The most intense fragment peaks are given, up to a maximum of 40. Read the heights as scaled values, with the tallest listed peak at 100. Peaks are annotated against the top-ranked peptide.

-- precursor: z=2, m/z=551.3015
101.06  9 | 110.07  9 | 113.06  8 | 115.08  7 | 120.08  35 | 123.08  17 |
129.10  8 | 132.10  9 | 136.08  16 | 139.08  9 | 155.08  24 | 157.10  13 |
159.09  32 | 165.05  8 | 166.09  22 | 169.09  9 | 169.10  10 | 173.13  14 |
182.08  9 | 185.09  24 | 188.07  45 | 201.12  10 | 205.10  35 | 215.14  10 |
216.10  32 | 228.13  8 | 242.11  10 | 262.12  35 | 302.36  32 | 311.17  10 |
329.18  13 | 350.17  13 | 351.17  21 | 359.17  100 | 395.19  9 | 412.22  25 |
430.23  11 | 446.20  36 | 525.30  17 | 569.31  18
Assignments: {"internal-PG": 155.08, "internal-SP-CO": 157.10, "Imm-W": 159.09, "internal-LS-CO": 173.13, "internal-SP": 185.09, "internal-LS": 201.12, "y1": 205.10, "internal-LT": 215.14, "b2": 216.10, "internal-NL": 228.13, "internal-SPG": 242.11, "y2": 262.12, "b3-H2O": 311.17, "b3": 329.18, "y3": 359.17, "b4-H2O": 412.22, "b4": 430.23, "y4": 446.20, "b5-H2O": 525.30}
First choice: TNLTILSPGW (firm)
PTMs: none
Chemical formula: C51H80N12O15
Precursor mass error: +1.7 ppm
Explained intensity: 59%
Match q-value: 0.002
Precursor neutral mass: 1100.588 Da
Specificity: one end was not made by the enzyme
Residues the ladder does not order: T1-N2

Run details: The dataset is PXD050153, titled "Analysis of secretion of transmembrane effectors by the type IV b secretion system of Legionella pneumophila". The sample analysed here came from Legionella pneumophila. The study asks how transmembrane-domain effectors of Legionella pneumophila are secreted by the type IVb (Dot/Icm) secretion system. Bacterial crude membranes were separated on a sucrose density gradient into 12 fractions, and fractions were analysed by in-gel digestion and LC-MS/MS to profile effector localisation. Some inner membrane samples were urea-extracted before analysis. Digestion was done with trypsin. The spectra come from Q Exactive, and fragmentation was by HCD.